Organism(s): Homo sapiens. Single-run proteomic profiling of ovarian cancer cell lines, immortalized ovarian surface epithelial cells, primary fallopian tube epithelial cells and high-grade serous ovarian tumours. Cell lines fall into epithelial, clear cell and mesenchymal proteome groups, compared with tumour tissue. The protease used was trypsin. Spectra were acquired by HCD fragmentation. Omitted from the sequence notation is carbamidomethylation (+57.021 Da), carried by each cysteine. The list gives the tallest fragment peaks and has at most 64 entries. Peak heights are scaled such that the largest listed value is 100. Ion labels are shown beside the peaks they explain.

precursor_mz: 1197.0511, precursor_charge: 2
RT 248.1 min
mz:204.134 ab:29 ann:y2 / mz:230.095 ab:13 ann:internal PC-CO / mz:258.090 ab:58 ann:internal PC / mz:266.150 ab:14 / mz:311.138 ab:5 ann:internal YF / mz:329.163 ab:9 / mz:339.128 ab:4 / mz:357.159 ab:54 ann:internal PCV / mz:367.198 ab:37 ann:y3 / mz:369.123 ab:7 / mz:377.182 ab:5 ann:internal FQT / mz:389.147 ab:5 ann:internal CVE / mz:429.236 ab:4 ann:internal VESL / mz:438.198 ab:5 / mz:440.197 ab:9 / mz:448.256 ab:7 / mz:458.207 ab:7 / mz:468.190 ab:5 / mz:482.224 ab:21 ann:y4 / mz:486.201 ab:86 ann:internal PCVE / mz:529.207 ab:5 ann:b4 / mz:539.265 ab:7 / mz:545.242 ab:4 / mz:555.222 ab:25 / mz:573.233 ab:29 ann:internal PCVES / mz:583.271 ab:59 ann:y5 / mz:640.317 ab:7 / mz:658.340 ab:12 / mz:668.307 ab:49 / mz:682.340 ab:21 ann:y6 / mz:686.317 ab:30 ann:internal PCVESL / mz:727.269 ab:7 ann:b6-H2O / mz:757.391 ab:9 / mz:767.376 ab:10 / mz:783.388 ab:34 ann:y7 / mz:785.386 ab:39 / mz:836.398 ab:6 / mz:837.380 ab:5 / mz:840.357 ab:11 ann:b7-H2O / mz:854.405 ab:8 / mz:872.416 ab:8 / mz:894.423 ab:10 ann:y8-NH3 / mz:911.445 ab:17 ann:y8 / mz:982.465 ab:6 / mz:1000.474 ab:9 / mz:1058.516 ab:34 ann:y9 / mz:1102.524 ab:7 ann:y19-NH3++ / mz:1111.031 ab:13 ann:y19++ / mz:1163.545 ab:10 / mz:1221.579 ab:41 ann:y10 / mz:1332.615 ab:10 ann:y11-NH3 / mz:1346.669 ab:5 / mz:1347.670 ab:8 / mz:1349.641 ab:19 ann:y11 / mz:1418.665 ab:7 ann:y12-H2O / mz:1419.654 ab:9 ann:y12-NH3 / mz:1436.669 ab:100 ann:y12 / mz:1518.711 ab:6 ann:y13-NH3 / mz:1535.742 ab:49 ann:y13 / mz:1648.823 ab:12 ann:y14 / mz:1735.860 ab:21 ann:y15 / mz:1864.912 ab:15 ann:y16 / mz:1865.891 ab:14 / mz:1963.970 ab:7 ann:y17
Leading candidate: (carb)-EPCVESLVSQYFQTVTDYGK (near certain)
Precursor error: -0.7 ppm
Cleavages seen: 17 of 19
Protein: Apolipoprotein A-II (APOA2, P02652)
Taxon: Homo sapiens
Measured neutral mass: 2392.088 Da
Stretches of unproven order: P2-C3, G19-K20